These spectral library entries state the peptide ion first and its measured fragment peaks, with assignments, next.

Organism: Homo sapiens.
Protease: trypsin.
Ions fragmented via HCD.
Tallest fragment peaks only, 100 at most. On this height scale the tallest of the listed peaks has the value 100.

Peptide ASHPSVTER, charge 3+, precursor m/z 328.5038
102.056   7.3 <imm(E)>; 107.050   3.5; 110.072   78.2 <imm(H)>; 112.088   9.3 <imm(R-NH3)>;
113.072   4.0; 115.088   6.8; 116.071   7.7; 120.081   17.4;
129.103   18.3; 130.087   10.8; 131.082   4.3 <a2>; 136.076   13.3;
138.067   5.6; 141.103   4.2; 143.118   5.5; 147.113   10.8;
152.082   7.9; 156.078   4.4; 156.593   7.8; 157.097   5.5 <int. PS-CO>;
158.093   13.4 <y1-NH3>; 159.077   6.8 <b2>; 159.113   3.4; 166.062   10.1;
167.082   3.7 <int. PS-H2O>; 167.094   8.0; 169.098   3.3; 173.130   3.9;
175.089   4.5; 175.120   85.9 <y1>; 179.093   8.0; 180.077   3.2;
184.109   10.3; 185.093   8.3 <int. PS>; 186.107   3.1; 186.125   13.6;
194.104   3.3 <y3-H2O^2+>; 195.088   11.7; 197.104   17.1 <int. SH-CO>; 197.129   3.5;
202.119   6.0; 203.106   8.9 <y3^2+>; 207.089   10.0 <int. SH-H2O>; 207.112   7.5;
208.073   20.6; 212.105   3.8; 223.157   4.0; 225.099   100.0 <int. SH>;
226.618   4.9; 229.094   3.8; 229.132   4.9; 231.098   7.3 <int. TE>;
235.121   7.9 <int. HP>; 241.646   3.1; 248.116   4.4; 248.162   5.7;
251.152   10.3; 260.115   12.5; 266.154   3.5; 267.146   7.3;
269.125   6.0; 272.173   4.2; 276.151   15.3; 278.125   13.0 <b3-H2O>;
282.150   5.8; 286.156   4.3; 287.132   5.2 <y2-NH3>; 289.146   6.1;
296.136   28.6 <b3>; 302.154   4.4; 304.164   27.5 <y2>; 311.160   31.3;
312.181   20.8; 319.196   4.6; 319.695   5.7; 320.165   29.0;
322.154   5.5 <int. SHP>; 332.171   4.0; 335.680   3.1 <y6-H2O^2+>; 344.687   11.1 <y6^2+>;
361.184   6.7; 371.207   4.7; 388.184   3.5 <y3-NH3>; 405.211   79.7 <y3>;
413.218   3.9 <y7^2+>; 444.253   12.5; 456.731   5.0 <y8^2+>; 457.247   4.6;
462.209   14.8 <b5-H2O>; 480.219   18.2 <b5>; 482.234   3.7; 500.248   3.4;
504.279   10.4 <y4>; 561.283   4.8 <b6-H2O>; 571.285   4.8; 573.301   4.3 <y5-H2O>;
591.312   15.6 <y5>; 670.355   11.8 <y6-H2O>; 671.349   6.1; 688.365   76.6 <y6>
Confidence: 99%